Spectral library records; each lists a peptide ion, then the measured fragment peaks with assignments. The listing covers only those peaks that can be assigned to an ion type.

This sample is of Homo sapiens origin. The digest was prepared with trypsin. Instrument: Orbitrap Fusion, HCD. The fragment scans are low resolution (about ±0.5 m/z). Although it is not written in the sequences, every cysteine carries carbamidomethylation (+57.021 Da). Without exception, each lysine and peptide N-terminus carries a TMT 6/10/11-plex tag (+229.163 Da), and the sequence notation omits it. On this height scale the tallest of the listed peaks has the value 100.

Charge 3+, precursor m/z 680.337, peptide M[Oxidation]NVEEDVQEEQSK
[349.32, 8.7%] a1+
[359.35, 9.3%] y1-NH3+
[376.33, 56.4%] y1+
[463.37, 85.4%] y2+ or a2+
[491.27, 20.6%] b2+
[573.38, 13.2%] b3-NH3+ or y3-H2O+
[590.43, 43.2%] b3+
[591.50, 52.5%] y3+
[592.46, 9.4%] y3+ iso1
[702.42, 11.4%] b4-NH3+ or y4-H2O+
[719.52, 42.6%] b4+
[720.52, 40.4%] y4+
[721.54, 11.6%] y4+ iso1
[848.59, 18.5%] b5+
[849.57, 42.1%] y5+
[945.51, 11.0%] b6-H2O+
[963.61, 100.0%] b6+
[964.60, 21.3%] b6+ iso1
[977.70, 17.1%] y6+
[1062.66, 26.1%] b7+
[1063.84, 10.1%] b7+ iso1
Conf.: very strong, 99%

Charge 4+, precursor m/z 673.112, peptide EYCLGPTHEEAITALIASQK
[359.28, 2.8%] b1+
[376.34, 39.3%] y1+
[377.41, 7.0%] y1+ iso1
[487.42, 8.3%] y2-NH3+
[488.37, 3.6%] y2-NH3+ iso1
[504.40, 21.4%] y2+
[505.36, 7.4%] y2+ iso1
[591.50, 50.7%] y3+
[592.49, 13.0%] y3+ iso1
[659.09, 16.9%] b9++
[662.51, 43.0%] y4+
[663.51, 11.6%] y4+ iso1
[682.48, 4.1%] b3+
[723.66, 41.5%] b10++ or y18+++
[757.53, 2.8%] y5-H2O+
[759.12, 100.0%] b11++
[775.62, 9.4%] y5+
[776.58, 3.7%] y5+ iso1
[795.53, 4.9%] b4+
[815.75, 42.1%] b12++
[852.55, 6.1%] b5+
[857.28, 89.6%] b13-H2O++
[866.25, 17.8%] b13++
[901.80, 31.5%] b14++
[958.07, 4.9%] b15++
[1050.70, 6.0%] b7+
[1051.67, 2.6%] b7+ iso1
Conf.: very strong, 99%